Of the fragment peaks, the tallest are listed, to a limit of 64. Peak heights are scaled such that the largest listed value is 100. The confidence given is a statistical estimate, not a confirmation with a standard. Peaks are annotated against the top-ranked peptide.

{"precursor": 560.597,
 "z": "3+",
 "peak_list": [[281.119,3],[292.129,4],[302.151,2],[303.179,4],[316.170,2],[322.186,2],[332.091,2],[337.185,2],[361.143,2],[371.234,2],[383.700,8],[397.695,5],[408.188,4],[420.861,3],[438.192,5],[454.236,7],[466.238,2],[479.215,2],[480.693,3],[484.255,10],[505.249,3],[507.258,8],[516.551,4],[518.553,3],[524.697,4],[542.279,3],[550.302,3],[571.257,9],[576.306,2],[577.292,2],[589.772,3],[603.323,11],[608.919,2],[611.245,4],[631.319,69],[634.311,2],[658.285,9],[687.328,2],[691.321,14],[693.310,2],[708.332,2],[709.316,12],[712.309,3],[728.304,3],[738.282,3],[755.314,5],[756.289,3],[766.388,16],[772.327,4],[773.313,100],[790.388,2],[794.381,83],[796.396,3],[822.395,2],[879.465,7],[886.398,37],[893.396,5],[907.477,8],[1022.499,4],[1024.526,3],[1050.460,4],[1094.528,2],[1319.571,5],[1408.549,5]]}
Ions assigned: y6 773.313, b6 794.381, b5 631.319, y7 886.398, a6 766.388, y6-CH4SO 709.316, a5 603.323, b4 484.255, y5 658.285, y4 571.257, b7 907.477, y4-CH4SO 507.258, b7 2+ 454.236, b6 2+ 397.695, y6-H2O 755.314, b8 1022.499, y3 408.188, y6-NH3 756.289, y9-H2O 2+ 589.772, int. YLN(deam)S 479.215, b5 2+ 316.170, b4-H2O 466.238, y7-CH4SO 822.395
Possible sequences:
* TRPEFYLN(deam)SYM(ox)NK (prob. 99%)
PTMs: deamidation on N8 and oxidation on M11
Molecular formula: C75H110N18O24S
Theoretical neutral mass: 1678.7661 Da
Bonds covered: 7 of 12
Protein match: Collagen alpha-3(VI) chain (COL6A3, P12111)
Location: 1076-1088
Precursor neutral mass: 1678.769 Da
Order not shown by the fragments: T1-E4, M11-K13

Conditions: organism=Homo sapiens. Protease: trypsin. Mass spectrometer used: timsTOF Pro. Fragments with a clear isotope pattern were recalculated as singly charged ions.